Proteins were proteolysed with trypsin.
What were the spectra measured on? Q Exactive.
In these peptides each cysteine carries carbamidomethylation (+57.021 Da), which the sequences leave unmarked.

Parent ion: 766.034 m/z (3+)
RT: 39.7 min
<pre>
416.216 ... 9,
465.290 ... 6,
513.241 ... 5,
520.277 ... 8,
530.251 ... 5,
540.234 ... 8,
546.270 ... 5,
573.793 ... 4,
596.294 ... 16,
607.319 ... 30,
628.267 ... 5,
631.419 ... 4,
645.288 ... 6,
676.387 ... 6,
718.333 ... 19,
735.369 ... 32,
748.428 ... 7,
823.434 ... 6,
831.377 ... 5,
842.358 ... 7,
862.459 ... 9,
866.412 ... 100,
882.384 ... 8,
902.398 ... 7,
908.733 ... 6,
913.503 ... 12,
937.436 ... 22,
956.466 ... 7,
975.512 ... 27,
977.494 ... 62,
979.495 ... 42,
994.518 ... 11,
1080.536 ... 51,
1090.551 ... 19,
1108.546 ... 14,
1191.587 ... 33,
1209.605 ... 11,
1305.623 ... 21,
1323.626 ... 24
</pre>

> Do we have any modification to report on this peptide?
No modification to report.

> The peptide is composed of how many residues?
21 residues long.

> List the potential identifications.
SSQINDAGSIDQTLMQSMELK
P(correct): 0.99
Alternative assignments: none

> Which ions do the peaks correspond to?
866.412 (y7), 1080.536 (y9), 979.495 (y8), 1191.587 (y10-NH3), 735.369 (y6), 607.319 (y5), 1323.626 (y11), 1305.623 (y11-H2O), 718.333 (y6-NH3), 596.294 (y10-NH3++), 416.216 (b4), 520.277 (y4), 842.358 (b9-H2O), 645.288 (b6), 530.251 (b5), 628.267 (b6-NH3)

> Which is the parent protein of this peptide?
Protein BOLA4, chloroplastic/mitochondrial (BOLA4, Q9LF68), residues 88 to 108.

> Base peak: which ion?
Peak m/z 866.412 -> y7: the last 7 residues (MQSMELK), charge 1+.